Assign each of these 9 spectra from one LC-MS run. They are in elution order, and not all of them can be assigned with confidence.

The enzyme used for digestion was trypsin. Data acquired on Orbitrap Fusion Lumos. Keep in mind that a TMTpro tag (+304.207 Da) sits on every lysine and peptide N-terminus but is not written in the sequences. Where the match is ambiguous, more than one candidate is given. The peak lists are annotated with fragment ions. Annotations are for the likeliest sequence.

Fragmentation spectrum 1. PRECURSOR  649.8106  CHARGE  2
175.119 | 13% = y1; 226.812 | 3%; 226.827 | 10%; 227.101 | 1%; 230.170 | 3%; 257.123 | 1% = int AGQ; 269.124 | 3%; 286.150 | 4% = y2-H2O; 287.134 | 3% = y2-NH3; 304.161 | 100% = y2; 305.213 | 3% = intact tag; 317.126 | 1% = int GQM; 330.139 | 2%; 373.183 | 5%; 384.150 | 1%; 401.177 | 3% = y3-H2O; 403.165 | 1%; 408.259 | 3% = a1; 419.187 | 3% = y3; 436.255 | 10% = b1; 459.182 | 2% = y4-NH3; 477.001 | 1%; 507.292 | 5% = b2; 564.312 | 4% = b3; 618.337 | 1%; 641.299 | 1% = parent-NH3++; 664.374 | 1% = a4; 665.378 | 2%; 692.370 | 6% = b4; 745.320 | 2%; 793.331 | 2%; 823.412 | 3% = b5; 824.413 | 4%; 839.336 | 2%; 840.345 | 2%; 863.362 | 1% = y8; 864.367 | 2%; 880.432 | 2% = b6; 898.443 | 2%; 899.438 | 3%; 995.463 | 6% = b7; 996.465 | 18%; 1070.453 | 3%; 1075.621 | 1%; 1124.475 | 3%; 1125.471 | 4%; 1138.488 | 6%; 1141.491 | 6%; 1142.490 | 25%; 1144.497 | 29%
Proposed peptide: MAGQMGN[Deamidated]ER
Match probability: 99%
Elemental formula: C45[13C]7H88N14[15N]2O18S2
Measured neutral mass: 1297.607 Da

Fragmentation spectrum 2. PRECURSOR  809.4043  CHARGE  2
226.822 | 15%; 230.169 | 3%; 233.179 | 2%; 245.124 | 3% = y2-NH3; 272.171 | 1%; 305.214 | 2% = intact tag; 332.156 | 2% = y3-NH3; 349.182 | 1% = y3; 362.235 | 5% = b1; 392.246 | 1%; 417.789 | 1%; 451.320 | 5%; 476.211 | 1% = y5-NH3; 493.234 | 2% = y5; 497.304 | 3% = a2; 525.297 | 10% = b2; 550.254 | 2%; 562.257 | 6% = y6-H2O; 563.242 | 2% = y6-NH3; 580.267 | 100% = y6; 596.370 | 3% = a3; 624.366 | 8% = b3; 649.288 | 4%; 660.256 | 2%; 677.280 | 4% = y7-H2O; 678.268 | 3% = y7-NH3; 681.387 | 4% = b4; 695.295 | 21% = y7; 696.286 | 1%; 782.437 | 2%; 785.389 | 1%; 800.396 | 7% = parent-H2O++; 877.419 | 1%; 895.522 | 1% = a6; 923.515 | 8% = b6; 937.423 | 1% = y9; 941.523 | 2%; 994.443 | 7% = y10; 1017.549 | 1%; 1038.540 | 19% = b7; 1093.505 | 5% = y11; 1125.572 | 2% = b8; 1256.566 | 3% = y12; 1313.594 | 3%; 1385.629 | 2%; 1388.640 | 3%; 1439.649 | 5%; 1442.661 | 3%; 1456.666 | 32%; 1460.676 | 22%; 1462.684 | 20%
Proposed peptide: GYVGEIN[Deamidated]SGSSSR
Match probability: 99%
Elemental formula: C61[13C]7H109N17[15N]2O26
Species: Bdellovibrio bacteriovorus
Measured neutral mass: 1616.794 Da

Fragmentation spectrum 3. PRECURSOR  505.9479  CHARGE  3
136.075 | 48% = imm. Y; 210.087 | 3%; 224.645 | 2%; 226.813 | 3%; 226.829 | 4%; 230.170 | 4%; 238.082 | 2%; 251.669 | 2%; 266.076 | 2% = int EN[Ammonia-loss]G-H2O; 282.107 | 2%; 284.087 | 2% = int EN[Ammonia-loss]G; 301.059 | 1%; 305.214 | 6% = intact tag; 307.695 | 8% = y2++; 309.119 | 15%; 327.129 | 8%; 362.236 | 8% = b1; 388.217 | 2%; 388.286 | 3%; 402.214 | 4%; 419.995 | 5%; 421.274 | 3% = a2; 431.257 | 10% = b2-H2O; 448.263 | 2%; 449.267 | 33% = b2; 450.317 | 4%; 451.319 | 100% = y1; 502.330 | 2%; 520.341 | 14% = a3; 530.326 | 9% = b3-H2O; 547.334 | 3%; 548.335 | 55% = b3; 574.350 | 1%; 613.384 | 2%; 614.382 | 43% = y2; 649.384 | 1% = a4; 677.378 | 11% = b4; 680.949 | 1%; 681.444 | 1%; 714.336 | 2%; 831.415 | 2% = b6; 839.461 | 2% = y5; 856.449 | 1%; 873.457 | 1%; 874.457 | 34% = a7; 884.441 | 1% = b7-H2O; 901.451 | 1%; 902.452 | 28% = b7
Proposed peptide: GSVEN[Ammonia-loss]GAYK
Match probability: 75%
Measured neutral mass: 1514.822 Da

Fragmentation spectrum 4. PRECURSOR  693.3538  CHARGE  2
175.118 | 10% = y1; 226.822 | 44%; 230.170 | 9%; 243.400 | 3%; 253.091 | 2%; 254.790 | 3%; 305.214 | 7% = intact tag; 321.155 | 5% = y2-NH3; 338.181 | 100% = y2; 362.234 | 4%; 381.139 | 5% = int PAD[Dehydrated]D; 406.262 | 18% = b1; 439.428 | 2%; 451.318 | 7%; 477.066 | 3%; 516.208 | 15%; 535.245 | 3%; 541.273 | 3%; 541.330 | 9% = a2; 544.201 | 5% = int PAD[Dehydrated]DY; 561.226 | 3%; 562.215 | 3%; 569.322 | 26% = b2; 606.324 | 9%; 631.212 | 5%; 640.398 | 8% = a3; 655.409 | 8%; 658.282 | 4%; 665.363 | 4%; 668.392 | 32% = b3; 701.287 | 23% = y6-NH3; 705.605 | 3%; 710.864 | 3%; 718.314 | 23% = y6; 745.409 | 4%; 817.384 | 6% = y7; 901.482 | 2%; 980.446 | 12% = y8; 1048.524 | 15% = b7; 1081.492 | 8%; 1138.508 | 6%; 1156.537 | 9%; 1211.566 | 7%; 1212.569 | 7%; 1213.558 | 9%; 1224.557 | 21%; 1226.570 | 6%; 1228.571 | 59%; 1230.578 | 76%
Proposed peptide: TYVPAD[Dehydrated]DYR
Match probability: 45%
Close rivals: TYVPADD[Dehydrated]YR (prob. 45%)
Measured neutral mass: 1384.693 Da

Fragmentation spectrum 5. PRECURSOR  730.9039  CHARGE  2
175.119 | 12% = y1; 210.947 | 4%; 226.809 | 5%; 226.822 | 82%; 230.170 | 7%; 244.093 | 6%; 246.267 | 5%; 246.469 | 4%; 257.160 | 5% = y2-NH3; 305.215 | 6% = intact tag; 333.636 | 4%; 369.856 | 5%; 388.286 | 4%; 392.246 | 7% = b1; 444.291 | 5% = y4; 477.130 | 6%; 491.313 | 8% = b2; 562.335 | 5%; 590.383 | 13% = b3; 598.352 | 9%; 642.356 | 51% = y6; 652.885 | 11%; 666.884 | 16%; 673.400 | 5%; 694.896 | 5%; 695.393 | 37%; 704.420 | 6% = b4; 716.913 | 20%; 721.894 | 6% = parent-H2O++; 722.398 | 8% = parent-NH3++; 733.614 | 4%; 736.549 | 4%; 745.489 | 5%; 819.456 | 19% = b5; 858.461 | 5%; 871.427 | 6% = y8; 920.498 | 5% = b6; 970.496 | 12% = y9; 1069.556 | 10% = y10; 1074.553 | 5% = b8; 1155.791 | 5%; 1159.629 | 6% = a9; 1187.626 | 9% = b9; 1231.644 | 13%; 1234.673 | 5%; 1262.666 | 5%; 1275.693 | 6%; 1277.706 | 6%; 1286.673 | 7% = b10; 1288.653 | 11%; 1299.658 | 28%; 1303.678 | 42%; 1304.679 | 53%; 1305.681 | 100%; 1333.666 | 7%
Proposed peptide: SVVNDTD[Dehydrated]GIVR
Match probability: 80%
Close rivals: SVVNDT[Dehydrated]DGIVR (prob. 5%)
Measured neutral mass: 1459.793 Da

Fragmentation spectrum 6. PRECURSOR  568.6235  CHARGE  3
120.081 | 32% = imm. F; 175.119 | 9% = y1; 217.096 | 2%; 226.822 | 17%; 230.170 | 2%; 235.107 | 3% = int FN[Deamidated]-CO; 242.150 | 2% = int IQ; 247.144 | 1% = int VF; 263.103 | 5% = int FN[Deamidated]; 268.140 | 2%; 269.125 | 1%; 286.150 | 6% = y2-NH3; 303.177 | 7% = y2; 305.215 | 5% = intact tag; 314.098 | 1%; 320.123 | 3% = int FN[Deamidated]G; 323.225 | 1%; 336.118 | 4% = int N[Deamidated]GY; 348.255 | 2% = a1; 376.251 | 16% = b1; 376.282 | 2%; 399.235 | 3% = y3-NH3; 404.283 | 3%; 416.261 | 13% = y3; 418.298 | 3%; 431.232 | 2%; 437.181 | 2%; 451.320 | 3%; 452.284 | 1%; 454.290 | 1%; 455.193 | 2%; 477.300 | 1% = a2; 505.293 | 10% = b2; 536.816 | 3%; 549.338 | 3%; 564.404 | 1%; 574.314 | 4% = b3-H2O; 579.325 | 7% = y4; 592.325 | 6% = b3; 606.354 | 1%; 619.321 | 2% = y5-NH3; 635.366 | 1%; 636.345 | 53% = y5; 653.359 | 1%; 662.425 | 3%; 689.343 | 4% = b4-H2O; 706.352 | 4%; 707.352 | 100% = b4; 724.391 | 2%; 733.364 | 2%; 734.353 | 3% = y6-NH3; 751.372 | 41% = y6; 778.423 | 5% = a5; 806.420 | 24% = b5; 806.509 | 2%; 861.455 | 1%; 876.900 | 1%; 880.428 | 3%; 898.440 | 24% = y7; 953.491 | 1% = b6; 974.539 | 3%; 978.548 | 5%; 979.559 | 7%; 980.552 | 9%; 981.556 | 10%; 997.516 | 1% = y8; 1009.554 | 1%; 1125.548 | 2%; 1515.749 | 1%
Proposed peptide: AESDVFN[Deamidated]GYIQR
Match probability: 99%
Elemental formula: C69[13C]7H115N17[15N]2O25
Species: Bdellovibrio bacteriovorus
Measured neutral mass: 1702.849 Da

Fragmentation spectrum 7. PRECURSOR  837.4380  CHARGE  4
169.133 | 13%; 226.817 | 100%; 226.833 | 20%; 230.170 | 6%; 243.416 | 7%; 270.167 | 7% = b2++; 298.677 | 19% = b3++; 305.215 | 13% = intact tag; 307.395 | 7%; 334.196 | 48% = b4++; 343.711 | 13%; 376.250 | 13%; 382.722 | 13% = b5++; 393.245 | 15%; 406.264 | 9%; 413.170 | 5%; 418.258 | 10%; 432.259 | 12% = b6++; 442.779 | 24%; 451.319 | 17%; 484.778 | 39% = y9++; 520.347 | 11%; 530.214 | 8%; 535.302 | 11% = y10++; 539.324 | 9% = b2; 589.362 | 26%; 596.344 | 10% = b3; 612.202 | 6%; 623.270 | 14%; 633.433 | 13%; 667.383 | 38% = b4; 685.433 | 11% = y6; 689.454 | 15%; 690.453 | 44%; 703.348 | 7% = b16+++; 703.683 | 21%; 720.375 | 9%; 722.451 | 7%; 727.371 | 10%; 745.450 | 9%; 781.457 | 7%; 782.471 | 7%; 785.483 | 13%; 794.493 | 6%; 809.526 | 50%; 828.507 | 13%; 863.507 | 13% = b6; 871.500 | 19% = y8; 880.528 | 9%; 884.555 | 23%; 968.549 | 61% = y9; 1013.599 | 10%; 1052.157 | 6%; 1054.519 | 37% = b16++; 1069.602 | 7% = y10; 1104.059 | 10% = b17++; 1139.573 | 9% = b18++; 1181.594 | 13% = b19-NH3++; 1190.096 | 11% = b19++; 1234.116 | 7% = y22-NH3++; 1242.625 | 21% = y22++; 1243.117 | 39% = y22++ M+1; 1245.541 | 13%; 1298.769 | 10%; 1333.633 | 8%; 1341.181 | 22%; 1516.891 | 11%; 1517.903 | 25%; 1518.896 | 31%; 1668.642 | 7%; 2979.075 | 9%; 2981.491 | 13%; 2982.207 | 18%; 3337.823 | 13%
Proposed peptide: PHGAPVPENFRLEEDDVATPGEGQVLLR
Match probability: 90%
Elemental formula: C141[13C]7H233N39[15N]2O47
Measured neutral mass: 3345.723 Da

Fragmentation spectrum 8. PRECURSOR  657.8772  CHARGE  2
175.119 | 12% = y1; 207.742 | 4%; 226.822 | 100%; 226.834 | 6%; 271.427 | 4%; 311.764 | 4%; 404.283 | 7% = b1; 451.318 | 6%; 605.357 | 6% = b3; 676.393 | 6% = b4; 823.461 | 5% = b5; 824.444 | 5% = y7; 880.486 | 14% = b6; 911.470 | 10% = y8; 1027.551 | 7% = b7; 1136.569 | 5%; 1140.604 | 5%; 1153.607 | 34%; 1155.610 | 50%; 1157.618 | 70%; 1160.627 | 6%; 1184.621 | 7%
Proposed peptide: VSNAFGFLR
Match probability: 99%
Elemental formula: C55[13C]7H96N14[15N]2O15
Measured neutral mass: 1313.740 Da

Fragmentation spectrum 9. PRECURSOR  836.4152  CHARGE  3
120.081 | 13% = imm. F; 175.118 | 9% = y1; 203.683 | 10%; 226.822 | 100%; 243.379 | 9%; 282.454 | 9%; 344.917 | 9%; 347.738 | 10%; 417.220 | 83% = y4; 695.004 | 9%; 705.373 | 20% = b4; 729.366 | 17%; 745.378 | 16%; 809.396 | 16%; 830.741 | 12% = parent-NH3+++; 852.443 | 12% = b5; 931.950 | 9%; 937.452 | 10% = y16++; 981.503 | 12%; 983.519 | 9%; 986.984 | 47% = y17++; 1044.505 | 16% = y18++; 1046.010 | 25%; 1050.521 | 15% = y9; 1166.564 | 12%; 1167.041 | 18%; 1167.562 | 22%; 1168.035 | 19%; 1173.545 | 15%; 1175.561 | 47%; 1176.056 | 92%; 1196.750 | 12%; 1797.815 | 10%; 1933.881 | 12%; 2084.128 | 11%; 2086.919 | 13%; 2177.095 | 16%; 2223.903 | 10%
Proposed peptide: DDVAFQIINDELYLDGNAR plus a sodium ion in place of a proton (+21.982 Da), site not determined
Match probability: 40%
Measured neutral mass: 2506.224 Da